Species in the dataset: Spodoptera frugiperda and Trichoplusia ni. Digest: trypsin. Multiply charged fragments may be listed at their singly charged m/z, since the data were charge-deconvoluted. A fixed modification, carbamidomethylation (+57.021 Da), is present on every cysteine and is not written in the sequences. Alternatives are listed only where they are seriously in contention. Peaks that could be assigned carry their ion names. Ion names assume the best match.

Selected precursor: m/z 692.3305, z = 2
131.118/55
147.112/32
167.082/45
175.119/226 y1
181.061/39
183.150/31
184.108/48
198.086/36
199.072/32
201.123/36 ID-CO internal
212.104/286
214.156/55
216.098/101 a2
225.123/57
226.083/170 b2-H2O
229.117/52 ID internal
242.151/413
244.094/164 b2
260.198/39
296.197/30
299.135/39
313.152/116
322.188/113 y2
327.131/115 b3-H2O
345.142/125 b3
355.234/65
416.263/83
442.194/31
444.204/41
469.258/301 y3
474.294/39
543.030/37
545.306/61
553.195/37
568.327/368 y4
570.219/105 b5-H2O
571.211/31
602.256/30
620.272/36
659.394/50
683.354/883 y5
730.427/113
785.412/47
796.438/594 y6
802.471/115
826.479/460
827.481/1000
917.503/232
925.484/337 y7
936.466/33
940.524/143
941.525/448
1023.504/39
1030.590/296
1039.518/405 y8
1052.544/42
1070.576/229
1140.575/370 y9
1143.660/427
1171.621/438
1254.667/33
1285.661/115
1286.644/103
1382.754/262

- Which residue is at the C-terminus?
  That is arginine (R).

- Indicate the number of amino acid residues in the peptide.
  Length: 11 residues.

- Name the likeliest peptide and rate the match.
  #1 ENTNEIDVFFR 99%

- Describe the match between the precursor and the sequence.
  The m/z should be 692.3306 in theory, so the error is -0.1 ppm.